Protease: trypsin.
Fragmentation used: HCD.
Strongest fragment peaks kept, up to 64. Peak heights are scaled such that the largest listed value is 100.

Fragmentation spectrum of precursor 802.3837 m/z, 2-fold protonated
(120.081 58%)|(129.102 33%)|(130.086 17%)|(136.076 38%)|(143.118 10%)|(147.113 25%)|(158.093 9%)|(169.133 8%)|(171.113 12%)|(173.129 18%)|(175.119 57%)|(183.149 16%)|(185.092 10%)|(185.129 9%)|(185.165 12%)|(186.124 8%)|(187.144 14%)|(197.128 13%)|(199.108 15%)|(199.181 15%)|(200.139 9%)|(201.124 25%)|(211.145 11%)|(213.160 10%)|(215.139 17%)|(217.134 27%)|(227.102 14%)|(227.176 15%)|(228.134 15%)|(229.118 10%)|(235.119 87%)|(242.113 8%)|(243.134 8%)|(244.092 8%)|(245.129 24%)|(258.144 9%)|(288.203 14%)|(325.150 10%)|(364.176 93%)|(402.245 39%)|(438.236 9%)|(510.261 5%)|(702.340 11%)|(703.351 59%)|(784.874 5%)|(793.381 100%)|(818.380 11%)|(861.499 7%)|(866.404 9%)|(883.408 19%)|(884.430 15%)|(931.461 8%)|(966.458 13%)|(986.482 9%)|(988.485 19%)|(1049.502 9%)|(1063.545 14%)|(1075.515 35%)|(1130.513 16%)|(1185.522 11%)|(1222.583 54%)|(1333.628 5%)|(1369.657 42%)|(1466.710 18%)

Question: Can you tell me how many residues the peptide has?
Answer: Peptide length = 13 residues.

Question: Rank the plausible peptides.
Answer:
* HPFFSGIDWDNIR (0.99)

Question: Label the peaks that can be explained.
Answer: 175.119 is y1, 288.203 is y2, 402.245 is y3, 703.351 is y5, 818.380 is y6, 931.461 is y7, 988.485 is y8, 1075.515 is y9, 1222.583 is y10, 1369.657 is y11, 1466.710 is y12, 235.119 is b2, 158.093 is y1-17, 364.176 is b3-18, 883.408 is b8-18, 793.381 is precursor-18^2, 143.118 is internal GI-28, 171.113 is internal GI, 200.139 is internal NI-28, 201.124 is internal ID-28, 217.134 is internal PF-28, 228.134 is internal NI, 229.118 is internal ID, 245.129 is internal PF, 258.144 is internal SGI, 120.081 is F immonium